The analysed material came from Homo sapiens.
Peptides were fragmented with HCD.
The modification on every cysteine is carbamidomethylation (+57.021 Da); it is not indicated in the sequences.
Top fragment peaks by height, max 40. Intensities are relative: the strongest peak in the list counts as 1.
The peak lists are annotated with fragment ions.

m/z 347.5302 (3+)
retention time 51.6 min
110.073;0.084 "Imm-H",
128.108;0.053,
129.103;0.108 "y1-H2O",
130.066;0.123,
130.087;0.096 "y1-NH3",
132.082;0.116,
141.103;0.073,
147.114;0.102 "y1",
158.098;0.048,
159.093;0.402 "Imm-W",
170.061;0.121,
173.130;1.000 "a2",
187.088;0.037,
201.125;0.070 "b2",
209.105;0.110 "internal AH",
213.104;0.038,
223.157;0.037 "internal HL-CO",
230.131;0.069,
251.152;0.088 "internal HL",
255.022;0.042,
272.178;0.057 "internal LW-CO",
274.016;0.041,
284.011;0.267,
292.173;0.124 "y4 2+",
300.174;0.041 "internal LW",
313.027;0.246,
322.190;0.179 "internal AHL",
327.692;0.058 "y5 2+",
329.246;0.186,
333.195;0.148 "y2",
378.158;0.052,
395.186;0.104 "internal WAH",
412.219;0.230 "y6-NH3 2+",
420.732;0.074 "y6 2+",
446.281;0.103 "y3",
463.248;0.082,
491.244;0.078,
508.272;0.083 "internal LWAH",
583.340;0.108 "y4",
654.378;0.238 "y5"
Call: SLWAHLWK (confident, 99%)
Chemical formula: C52H73N13O10 | Theoretical neutral mass: 1039.5603 Da | Bond coverage: 6 of 7 | Stretches of unproven order: S1-L2